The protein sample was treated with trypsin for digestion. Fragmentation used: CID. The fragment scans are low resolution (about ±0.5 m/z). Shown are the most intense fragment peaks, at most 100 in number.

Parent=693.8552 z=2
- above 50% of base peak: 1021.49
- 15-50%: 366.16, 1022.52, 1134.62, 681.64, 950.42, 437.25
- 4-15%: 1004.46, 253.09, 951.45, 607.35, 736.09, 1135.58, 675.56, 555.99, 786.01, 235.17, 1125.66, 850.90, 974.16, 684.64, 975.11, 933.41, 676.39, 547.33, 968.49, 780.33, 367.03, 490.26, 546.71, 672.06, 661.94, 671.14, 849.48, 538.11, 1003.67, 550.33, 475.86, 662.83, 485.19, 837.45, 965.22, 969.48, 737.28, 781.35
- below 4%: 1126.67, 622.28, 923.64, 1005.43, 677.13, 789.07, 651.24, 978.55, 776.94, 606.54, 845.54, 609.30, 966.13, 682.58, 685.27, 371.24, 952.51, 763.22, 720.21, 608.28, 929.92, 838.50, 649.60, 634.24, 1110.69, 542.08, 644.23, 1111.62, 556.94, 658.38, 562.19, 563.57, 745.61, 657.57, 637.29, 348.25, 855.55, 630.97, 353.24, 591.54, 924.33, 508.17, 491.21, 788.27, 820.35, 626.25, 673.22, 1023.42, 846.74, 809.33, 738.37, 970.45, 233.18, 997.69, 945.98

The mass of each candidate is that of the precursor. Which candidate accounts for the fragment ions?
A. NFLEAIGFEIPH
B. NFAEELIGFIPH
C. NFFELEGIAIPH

Candidate C: NFFELEGIAIPH. The counts of b and y ions that match are 8 for A, 8 for B and 19 for C.

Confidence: near certain, 99%
Fragment ions:
235.17  y2-H2O
253.09  y2
366.16  y3
367.03  y3 isotope
437.25  y4
550.33  y5
607.35  y6
608.28  y6 isotope
634.24  b5-NH3
651.24  b5
780.33  b6
781.35  b6 isotope
820.35  b7-NH3
837.45  b7
838.50  b7 isotope
849.48  y8
933.41  b8-NH3
950.42  b8
951.45  b8 isotope
978.55  y9
1004.46  b9-NH3
1005.43  b9-NH3 isotope
1021.49  b9
1022.52  b9 isotope
1125.66  y10
1126.67  y10 isotope
1134.62  b10
1135.58  b10 isotope